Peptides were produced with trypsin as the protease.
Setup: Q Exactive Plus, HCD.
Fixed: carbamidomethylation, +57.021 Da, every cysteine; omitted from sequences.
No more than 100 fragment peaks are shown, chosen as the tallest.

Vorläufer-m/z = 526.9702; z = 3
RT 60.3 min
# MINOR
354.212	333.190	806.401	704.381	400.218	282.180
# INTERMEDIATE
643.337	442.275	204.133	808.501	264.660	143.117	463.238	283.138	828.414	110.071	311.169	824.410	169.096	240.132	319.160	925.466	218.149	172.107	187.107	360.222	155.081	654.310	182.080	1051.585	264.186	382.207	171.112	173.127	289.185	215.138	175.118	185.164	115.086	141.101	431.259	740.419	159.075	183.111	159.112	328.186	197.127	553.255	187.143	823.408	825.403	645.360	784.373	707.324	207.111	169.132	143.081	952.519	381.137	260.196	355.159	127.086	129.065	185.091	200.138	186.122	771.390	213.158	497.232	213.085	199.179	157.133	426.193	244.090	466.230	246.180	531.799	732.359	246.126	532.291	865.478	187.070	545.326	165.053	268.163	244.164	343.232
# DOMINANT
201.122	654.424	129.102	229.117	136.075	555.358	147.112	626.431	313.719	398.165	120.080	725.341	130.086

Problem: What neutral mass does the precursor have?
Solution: Mass (neutral) 1577.889 Da, computed as (m/z − 1.00728) × 3.

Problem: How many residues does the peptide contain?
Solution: Length: 16 residues.

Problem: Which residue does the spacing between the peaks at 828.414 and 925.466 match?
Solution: The step is 97.052; proline (P) has residue mass 97.053 and matches it.

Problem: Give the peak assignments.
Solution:
y1: 147.11
y2: 218.15
y3: 289.19
y4: 360.22
y5: 431.26
y6 2+: 264.66
y7: 643.34
y8: 771.39
y9: 828.41
y10: 925.47
y10 2+: 463.24
y15 2+: 740.42
b2: 187.11
b4: 442.28
b5: 555.36
b6: 654.42
b8: 808.50
b10: 1051.59
y1-H2O: 129.10
y1-NH3: 130.09
y2-H2O: 200.14
y2-NH3: 201.12
b2-H2O: 169.10
b3-H2O: 268.16
a2: 159.11
a6: 626.43
int PAA: 240.13
int PGQ: 283.14
int PAAA: 311.17
int DPAA: 355.16
int VPGQ: 382.21
int PGQD: 398.17

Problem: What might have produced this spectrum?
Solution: VSVRLVPGQDPAAAAK
Conf.: 99%
Alternative assignments: none

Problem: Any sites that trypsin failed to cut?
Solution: 1 in total, after R4.

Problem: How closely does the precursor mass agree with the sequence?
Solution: Since the calculated m/z is 526.9703, the error works out to -0.1 ppm.

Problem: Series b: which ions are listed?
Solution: b2, b4, b5, b6, b8 and b10.